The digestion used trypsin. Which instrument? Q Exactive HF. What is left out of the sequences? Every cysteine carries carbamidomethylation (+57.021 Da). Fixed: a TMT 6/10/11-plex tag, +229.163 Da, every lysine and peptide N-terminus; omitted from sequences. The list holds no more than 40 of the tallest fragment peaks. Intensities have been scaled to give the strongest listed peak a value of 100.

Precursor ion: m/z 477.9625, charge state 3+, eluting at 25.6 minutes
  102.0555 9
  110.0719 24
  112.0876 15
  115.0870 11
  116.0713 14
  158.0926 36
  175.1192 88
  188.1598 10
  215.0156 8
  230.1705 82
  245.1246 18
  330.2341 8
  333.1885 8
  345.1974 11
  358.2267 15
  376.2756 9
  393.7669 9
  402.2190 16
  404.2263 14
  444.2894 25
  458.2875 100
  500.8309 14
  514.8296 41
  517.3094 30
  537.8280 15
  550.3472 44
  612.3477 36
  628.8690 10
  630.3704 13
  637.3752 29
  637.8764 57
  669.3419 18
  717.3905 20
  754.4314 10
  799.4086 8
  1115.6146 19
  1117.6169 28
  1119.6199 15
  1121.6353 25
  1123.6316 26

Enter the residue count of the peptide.
Its length is 9 residues.

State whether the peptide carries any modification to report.
No, none.

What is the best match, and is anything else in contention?
QKAEIAASR (99%)

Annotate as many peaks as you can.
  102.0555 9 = Imm-E
  110.0719 24 = ?
  112.0876 15 = Imm-R-NH3
  115.0870 11 = ?
  116.0713 14 = ?
  158.0926 36 = y1-NH3
  175.1192 88 = y1
  188.1598 10 = ?
  215.0156 8 = ?
  230.1705 82 = cleaved tag
  245.1246 18 = y2-NH3
  330.2341 8 = a1
  333.1885 8 = y3
  345.1974 11 = ?
  358.2267 15 = b1
  376.2756 9 = ?
  393.7669 9 = b3^2
  402.2190 16 = ?
  404.2263 14 = y4
  444.2894 25 = ?
  458.2875 100 = b4^2
  500.8309 14 = ?
  514.8296 41 = b5^2
  517.3094 30 = y5
  537.8280 15 = y8^2
  550.3472 44 = b6^2
  612.3477 36 = ?
  628.8690 10 = ?
  630.3704 13 = ?
  637.3752 29 = ?
  637.8764 57 = ?
  669.3419 18 = ?
  717.3905 20 = y7
  754.4314 10 = ?
  799.4086 8 = ?
  1115.6146 19 = ?
  1117.6169 28 = ?
  1119.6199 15 = ?
  1121.6353 25 = ?
  1123.6316 26 = ?

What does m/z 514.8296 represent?
The ion b5^2 gives the peak at m/z 514.8296; it corresponds to the first 5 residues (QKAEI), charge 2+.

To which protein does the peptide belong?
Junctophilin-2 (Jph2, Q9ET78), residues 376 to 384 (shared; other genes: 1).

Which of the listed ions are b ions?
b1, b3, b4, b5 and b6.

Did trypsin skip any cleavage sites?
Count: 1. Location: after K2.